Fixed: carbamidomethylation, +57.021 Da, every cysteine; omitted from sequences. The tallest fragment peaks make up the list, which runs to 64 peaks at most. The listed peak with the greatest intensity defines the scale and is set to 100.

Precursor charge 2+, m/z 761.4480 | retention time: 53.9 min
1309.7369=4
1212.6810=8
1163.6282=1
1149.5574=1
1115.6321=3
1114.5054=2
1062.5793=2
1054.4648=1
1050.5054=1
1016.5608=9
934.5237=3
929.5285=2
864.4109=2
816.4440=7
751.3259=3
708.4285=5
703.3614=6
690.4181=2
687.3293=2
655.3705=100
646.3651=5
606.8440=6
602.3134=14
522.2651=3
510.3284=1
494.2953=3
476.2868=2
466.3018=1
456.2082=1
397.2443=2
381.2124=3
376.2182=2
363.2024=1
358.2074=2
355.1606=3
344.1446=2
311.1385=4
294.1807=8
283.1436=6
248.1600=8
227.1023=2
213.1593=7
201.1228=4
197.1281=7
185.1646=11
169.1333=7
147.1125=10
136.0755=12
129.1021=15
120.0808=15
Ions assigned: 147.1125 -> y1 | 248.1600 -> y2 | 376.2182 -> y3 | 602.3134 -> y5 | 703.3614 -> y6 | 816.4440 -> y7 | 929.5285 -> y8 | 1016.5608 -> y9 | 1115.6321 -> y10 | 1212.6810 -> y11 | 606.8440 -> y11^2 | 1309.7369 -> y12 | 655.3705 -> y12^2 | 213.1593 -> b2 | 129.1021 -> y1-H2O | 358.2074 -> y3-H2O | 646.3651 -> y12-H2O^2 | 185.1646 -> a2 | 169.1333 -> PV-CO internal | 197.1281 -> PV internal | 201.1228 -> SI internal | 227.1023 -> PE internal | 294.1807 -> PPV internal | 355.1606 -> PEQ internal | 381.2124 -> PPVS internal | 397.2443 -> PVSI internal | 456.2082 -> TPEQ internal | 494.2953 -> PPVSI internal | 510.3284 -> PVSIL internal
Candidate peptides: {"VLPPVSILTPEQTK": "confident, 99%"}
Monoisotopic mass: 1520.8814 Da; Matched intensity: 78%; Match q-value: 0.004; Measured neutral mass: 1520.881 Da; Order not shown by the fragments: V1-L2, P10-E11

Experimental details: The digesting enzyme was trypsin. Acquisition was done on Q Exactive HF.